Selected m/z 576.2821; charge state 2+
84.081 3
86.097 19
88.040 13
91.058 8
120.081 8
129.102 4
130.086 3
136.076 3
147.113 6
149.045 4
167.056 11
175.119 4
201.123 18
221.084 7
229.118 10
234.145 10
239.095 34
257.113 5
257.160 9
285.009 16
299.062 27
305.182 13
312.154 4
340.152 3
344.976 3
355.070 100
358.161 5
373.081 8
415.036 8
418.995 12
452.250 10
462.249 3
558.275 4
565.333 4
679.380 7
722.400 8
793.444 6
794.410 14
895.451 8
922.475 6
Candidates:
* [Formyl]-LDTDNLFASK [85%]
* other [15%]
Modified residues: formylation on the N-terminus; Monoisotopic mass: 1150.5506 Da; Mass error: -0.8 ppm; Neutral mass: 1150.550 Da; Order not fixed by the main ion series: L1-D2
Assignments:
- 84.081: K-NH3 immonium
- 86.097: L/I immonium
- 88.040: D immonium
- 120.081: F immonium
- 129.102: y1-H2O
- 130.086: y1-NH3
- 147.113: y1
- 229.118: a2
- 234.145: y2
- 257.113: b2
- 305.182: y3
- 340.152: b3-H2O
- 358.161: b3
- 452.250: y4
- 565.333: y5
- 679.380: y6
- 794.410: y7
- 895.451: y8

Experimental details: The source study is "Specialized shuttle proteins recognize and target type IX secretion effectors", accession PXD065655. The specimen is from Flavobacterium johnsoniae. The study asks which PorP/SprF-like shuttle proteins recognize Type B C-terminal domains (CTDs) of type IX secretion substrates in Flavobacterium johnsoniae. Strains producing sfGFP fused to various CTDs, or periplasmic sfGFP as a control, were cross-linked and anti-GFP pull-downs were analysed by label-free quantitative proteomics, with three biological replicates each injected three times. The sample: strain: CJ1827 (streptomycin-resistant derivative of ATCC 17061); material: cell lysate; medium: Casitone Yeast Extract (CYE); extract: anti-GFP co-immunoprecipitation after DSSO cross-linking. The peptides come from proteins digested with trypsin. For these measurements the instrument was Q Exactive Plus. Fragment m/z values are singly charged equivalents where a charge could be assigned, and as recorded otherwise.